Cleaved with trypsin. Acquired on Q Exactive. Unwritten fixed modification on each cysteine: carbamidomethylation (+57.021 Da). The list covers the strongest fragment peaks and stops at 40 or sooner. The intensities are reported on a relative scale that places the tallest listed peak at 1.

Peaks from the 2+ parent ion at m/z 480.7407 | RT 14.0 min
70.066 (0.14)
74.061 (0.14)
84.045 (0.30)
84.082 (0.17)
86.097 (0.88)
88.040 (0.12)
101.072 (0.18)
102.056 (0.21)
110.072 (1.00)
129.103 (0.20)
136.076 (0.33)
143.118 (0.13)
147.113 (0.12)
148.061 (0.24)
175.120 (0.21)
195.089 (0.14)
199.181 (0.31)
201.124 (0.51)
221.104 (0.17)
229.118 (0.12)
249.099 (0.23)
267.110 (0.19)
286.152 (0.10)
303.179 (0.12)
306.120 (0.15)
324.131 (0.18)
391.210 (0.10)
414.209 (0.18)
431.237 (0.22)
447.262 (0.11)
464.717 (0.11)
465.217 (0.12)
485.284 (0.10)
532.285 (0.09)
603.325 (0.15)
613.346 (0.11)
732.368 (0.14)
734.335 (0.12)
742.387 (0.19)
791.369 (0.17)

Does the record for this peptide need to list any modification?
No modification to report.

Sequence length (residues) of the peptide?
It contains 8 residues.

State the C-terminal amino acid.
The residue is arginine (R).

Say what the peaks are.
* 175.120 = y1
* 303.179 = y2
* 431.237 = y3
* 532.285 = y4
* 603.325 = y5
* 732.368 = y6
* 229.118 = b2
* 286.152 = y2-NH3
* 414.209 = y3-NH3
* 88.040 = a1
* 201.124 = a2
* 74.061 = imm. T
* 84.045 = imm. E-H2O
* 86.097 = imm. L/I
* 101.072 = imm. Q
* 102.056 = imm. E

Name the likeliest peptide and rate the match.
DLEATQQR
Chance of being right: 0.99

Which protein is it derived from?
WKF domain-containing protein (FUG_LOCUS35035, A0A2H3FK82, Gibberella zeae), residues 188 to 195.

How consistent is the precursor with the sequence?
Calc. m/z 480.7409, error -0.4 ppm.

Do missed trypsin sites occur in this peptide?
Missed cleavages: none.

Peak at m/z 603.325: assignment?
You are looking at y5 at m/z 603.325, which corresponds to the last 5 residues (ATQQR), charge 1+.